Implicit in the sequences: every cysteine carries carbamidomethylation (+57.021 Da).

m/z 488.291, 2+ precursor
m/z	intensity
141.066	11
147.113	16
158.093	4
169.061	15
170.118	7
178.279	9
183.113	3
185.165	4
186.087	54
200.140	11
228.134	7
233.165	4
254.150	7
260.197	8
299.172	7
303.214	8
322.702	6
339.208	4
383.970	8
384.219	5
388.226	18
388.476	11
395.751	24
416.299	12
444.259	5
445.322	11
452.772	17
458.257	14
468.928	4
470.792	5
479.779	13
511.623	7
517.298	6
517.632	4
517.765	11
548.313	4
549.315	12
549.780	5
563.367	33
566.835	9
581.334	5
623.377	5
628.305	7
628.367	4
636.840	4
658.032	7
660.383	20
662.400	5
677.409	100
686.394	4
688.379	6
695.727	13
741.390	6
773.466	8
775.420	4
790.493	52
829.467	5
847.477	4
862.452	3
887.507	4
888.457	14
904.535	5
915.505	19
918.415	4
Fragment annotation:
- y1, 147.113
- y2, 303.214
- y3, 416.299
- y4, 563.367
- y5, 677.409
- y5^2+, 339.208
- y6, 790.493
- y6^2+, 395.751
- y7, 904.535
- y7^2+, 452.772
- b2, 186.087
- b3, 299.172
- b7, 829.467
- y5-17, 660.383
- y6-17, 773.466
- y7-17, 887.507
- y7-17^2+, 444.259
- b2-17, 169.061
- a2, 158.093
- parent-17^2+, 479.779
- int NI-28, 200.140
- int NI, 228.134
Possible sequences: {"ANINFLRK": "99%"}
PTMs: none | Explained intensity: 58% | Neutral mass: 974.567 Da | Stretches of unproven order: none

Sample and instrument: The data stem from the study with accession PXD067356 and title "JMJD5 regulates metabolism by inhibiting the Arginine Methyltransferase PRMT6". Species in the dataset: Homo sapiens and Mus musculus. Peptides were produced with trypsin as the protease. The measurements used Orbitrap Fusion Lumos as the mass spectrometer and HCD for fragmentation.